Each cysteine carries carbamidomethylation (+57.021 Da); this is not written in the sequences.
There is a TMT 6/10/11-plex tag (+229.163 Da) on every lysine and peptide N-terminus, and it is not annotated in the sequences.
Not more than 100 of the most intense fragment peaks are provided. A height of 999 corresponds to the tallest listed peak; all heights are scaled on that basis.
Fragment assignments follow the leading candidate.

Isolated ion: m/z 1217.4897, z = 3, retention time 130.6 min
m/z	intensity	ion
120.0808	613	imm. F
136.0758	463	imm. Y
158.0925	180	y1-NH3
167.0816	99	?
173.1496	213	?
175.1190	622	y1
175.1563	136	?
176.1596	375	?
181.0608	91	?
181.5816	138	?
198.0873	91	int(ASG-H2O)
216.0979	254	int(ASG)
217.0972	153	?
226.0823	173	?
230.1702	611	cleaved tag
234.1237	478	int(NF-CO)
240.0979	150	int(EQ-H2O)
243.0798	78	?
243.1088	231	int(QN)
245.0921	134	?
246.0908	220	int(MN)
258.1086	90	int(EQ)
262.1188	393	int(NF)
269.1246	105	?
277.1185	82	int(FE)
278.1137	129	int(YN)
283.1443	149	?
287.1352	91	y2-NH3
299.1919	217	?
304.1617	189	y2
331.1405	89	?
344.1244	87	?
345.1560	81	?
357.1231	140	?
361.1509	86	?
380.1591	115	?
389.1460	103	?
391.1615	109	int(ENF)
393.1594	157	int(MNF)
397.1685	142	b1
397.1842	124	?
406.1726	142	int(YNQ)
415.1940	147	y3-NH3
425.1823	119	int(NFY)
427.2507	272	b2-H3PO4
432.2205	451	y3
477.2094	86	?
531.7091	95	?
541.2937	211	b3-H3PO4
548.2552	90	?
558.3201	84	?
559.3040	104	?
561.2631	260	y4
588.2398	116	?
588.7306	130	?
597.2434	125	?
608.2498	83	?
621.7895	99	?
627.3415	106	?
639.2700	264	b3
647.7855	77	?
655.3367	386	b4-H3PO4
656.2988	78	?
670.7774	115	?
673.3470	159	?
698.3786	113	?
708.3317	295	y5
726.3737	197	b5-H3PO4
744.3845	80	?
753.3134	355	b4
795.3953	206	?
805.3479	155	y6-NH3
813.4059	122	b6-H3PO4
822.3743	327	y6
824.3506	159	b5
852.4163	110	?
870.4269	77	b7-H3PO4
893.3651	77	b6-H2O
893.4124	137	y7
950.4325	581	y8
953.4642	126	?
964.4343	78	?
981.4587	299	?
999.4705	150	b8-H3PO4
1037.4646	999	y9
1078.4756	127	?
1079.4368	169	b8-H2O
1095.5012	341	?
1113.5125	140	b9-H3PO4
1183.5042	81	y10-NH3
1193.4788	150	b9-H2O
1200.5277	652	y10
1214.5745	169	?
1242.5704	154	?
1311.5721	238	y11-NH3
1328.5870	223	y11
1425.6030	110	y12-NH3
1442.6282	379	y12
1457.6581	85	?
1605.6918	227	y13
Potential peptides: {"S(+79.97)QNNASGENFS(+79.97)QMNFYNQYSGANFEQER": "medium, 75%", "S(+79.97)QNNAS(+79.97)GENFSQMNFYNQYSGANFEQER": "very low, 25%"}
Protein match: Inner membrane complex protein 1c, putative (PF3D7_1003600, Q8IK01) | Precursor neutral mass: 3649.447 Da

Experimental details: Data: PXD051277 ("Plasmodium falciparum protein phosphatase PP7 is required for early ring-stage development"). The sample derives from Plasmodium falciparum 3D7. Sample details: strain: 3D7 DiCre PP7-HA:loxP; material: schizonts (saponin-lysed parasite pellet); medium: RPMI 1640 with Albumax II in human erythrocytes; extract: SMOAC phosphopeptide enrichment, basic reversed-phase fractionation; tmt channels: vehicle (DMSO) vs rapamycin-induced PP7 disruption, 5 each; fraction: fraction 4. Proteolysis was carried out with trypsin. For these measurements the instrument was Orbitrap Eclipse and fragmentation was done by HCD.